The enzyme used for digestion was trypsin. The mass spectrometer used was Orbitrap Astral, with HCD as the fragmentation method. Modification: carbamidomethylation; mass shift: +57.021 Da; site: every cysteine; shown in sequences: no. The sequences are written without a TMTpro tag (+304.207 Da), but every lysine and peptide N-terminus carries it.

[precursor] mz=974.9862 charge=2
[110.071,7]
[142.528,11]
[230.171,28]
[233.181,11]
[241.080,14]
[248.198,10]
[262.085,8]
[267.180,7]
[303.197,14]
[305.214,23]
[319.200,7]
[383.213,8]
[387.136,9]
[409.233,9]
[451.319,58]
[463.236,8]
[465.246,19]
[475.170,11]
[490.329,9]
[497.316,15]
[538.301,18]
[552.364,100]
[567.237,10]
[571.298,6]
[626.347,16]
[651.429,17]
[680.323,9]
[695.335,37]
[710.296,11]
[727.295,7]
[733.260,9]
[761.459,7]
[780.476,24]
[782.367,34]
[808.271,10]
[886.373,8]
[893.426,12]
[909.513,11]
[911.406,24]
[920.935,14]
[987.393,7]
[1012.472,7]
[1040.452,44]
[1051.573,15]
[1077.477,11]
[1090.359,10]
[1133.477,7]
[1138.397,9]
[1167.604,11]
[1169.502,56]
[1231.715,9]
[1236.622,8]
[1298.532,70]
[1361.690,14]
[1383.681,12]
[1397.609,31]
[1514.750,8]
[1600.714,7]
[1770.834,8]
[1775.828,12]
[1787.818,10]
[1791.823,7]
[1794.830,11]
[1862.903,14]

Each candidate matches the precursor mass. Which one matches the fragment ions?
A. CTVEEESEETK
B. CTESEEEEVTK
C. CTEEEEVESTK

Candidate B, CTESEEEEVTK.

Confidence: 0.99
Peak identities: y1 (451.319); y2 (552.364); y3 (651.429); y4 (780.476); y5 (909.513); y7 (1167.604); y9 (1383.681); b1 (465.246); b3 (695.335); b4 (782.367); b5 (911.406); b6 (1040.452); b7 (1169.502); b8 (1298.532); b9 (1397.609); y8-H2O (1236.622); a2 (538.301); intact tag (305.214)